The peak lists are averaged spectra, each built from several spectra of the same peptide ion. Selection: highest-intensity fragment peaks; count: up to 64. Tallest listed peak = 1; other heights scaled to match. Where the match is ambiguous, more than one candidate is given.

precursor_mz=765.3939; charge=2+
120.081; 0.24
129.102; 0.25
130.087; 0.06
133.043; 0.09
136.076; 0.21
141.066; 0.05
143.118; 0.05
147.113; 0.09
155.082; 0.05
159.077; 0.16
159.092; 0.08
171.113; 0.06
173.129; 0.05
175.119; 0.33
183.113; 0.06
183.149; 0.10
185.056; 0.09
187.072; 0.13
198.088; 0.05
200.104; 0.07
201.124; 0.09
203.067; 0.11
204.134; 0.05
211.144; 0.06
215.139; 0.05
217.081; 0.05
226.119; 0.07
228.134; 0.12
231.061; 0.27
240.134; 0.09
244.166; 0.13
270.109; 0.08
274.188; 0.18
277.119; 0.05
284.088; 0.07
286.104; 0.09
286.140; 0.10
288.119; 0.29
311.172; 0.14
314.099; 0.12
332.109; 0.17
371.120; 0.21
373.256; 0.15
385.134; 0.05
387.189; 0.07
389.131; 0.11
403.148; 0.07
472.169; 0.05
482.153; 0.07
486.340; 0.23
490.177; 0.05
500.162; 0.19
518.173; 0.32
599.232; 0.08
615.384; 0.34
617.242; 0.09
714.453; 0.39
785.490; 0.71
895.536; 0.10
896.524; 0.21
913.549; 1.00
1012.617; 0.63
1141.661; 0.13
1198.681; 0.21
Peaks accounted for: 175.119 -> y1 | 274.188 -> y2 | 373.256 -> y3 | 486.340 -> y4 | 615.384 -> y5 | 714.453 -> y6 | 785.490 -> y7 | 913.549 -> y8 | 1012.617 -> y9 | 1141.661 -> y10 | 1198.681 -> y11 | 231.061 -> b2 | 332.109 -> b3 | 389.131 -> b4 | 518.173 -> b5 | 617.242 -> b6 | 895.536 -> y8-H2O | 896.524 -> y8-NH3 | 314.099 -> b3-H2O | 371.120 -> b4-H2O | 500.162 -> b5-H2O | 599.232 -> b6-H2O | 203.067 -> a2 | 490.177 -> a5 | 141.066 -> internal-TG-H2O | 143.118 -> internal-AV-CO | 159.077 -> internal-TG | 171.113 -> internal-AV | 187.072 -> internal-GE | 200.104 -> internal-QA | 217.081 -> internal-DT | 228.134 -> internal-VQ | 270.109 -> internal-TGE-H2O | 286.140 -> internal-GEV | 288.119 -> internal-TGE | 387.189 -> internal-TGEV | 403.148 -> internal-DTGE
Ranking:
1. DDTGEVQAVELVVR 0.99
Modifications: none
Molecular formula: C64H108N18O25
Calculated mass: 1528.7733 Da
Intensity explained: 75%
Stretches of unproven order: none

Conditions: Source organism: Escherichia coli. The spectra were recorded with HCD fragmentation.